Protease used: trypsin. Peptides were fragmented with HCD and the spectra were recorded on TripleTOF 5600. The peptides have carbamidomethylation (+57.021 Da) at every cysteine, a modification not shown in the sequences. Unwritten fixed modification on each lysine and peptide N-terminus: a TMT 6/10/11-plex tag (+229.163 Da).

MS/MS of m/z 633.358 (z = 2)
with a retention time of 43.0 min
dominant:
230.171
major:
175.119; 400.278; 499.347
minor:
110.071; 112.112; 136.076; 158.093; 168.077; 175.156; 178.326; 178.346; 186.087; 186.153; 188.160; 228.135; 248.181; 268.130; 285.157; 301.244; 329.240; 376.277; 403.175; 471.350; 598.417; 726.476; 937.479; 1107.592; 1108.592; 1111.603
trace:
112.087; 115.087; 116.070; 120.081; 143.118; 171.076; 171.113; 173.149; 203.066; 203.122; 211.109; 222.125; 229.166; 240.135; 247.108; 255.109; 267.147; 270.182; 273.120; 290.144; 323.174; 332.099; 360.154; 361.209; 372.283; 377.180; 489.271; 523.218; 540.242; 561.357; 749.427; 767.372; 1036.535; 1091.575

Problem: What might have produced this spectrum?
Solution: VAVVQYSDR
ID confidence: high
Not ruled out: n/a

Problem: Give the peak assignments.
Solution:
mz,ion
230.17,tag ion
175.12,y1
499.35,b3
400.28,b2
329.24,b1
136.08,imm. Y
598.42,b4
301.24,a1
158.09,y1-17
937.48,y8
726.48,b5
471.35,a3
273.12,y2-17
767.37,y6
372.28,a2
112.09,imm. R-17
523.22,y4-17
270.18,AVV internal
360.15,y3-17
377.18,y3
290.14,y2
540.24,y4

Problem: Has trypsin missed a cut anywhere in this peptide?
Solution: None were missed.

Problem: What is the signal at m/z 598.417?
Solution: The peak at m/z 598.417 is the ion b4, which here means the first 4 residues (VAVV), charge 1+.

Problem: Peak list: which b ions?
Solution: b1, b2, b3, b4 and b5.

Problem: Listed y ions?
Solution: y1, y2, y3, y4, y6 and y8.